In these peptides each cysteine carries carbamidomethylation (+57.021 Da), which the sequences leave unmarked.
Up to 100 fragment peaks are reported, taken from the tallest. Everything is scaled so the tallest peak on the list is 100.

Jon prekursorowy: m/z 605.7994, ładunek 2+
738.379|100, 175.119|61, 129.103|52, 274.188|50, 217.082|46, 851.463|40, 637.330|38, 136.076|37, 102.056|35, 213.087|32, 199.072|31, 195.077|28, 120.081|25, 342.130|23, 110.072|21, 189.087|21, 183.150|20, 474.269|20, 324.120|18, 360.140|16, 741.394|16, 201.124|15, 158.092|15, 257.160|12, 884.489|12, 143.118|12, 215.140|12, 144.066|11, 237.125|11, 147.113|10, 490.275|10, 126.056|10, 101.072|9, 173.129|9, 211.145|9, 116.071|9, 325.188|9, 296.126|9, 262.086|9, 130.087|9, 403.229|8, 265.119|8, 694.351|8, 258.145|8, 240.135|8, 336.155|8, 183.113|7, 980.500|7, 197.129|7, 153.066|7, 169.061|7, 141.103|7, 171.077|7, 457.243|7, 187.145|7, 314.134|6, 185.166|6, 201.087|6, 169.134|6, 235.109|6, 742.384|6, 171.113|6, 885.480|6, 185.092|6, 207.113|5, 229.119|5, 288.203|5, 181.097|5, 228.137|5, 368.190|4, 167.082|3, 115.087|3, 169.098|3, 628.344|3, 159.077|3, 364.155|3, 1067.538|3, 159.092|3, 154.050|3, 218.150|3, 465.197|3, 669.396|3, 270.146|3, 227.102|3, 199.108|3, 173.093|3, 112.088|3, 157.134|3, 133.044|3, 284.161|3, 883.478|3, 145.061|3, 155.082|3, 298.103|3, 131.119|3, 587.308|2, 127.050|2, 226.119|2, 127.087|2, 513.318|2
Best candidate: [Acetyl]-TSEITYAEVR
Chance of being right: 99%
Molecular formula: C52H83N13O20
Theoretical neutral mass: 1209.5877 Da
Mass error: -2.9 ppm
Intensity explained: 60%
Source protein: C-type lectin domain family 4 member A (CLEC4A, Q9UMR7)
Location: 2-11
Protein's organism: Homo sapiens
Stretches of unproven order: none
Ions assigned:
102.056 → immonium E
112.088 → immonium R-NH3
116.071 → a1+
136.076 → immonium Y
144.066 → b1+
158.092 → y1-NH3+
173.093 → internal-AE-CO
175.119 → y1+
187.145 → internal-IT-CO
189.087 → internal-SE-CO
197.129 → internal-IT-H2O
199.072 → internal-SE-H2O
201.087 → internal-AE
201.124 → internal-EV-CO
207.113 → internal-YA-CO
213.087 → b2-H2O+
215.140 → internal-IT
217.082 → internal-SE
229.119 → internal-EV
235.109 → internal-YA
237.125 → internal-TY-CO
257.160 → y2-NH3+
265.119 → internal-TY
274.188 → y2+
336.155 → internal-TYA
342.130 → b3-H2O+
360.140 → b3+
403.229 → y3+
457.243 → y4-NH3+
465.197 → internal-TYAE
474.269 → y4+
637.330 → y5+
738.379 → y6+
851.463 → y7+
980.500 → y8+
1067.538 → y9+

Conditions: The analysed material came from Homo sapiens. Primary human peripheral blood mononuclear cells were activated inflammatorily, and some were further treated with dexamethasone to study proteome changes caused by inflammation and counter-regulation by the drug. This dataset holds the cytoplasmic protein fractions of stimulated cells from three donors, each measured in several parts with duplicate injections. Recorded for this sample: material: peripheral blood mononuclear cells; treatment: inflammatory stimulation; extract: cytoplasmic protein fraction; method: Q Exactive, shotgun LC-MS/MS. Peptides were produced with trypsin as the protease. Fragmentation | HCD.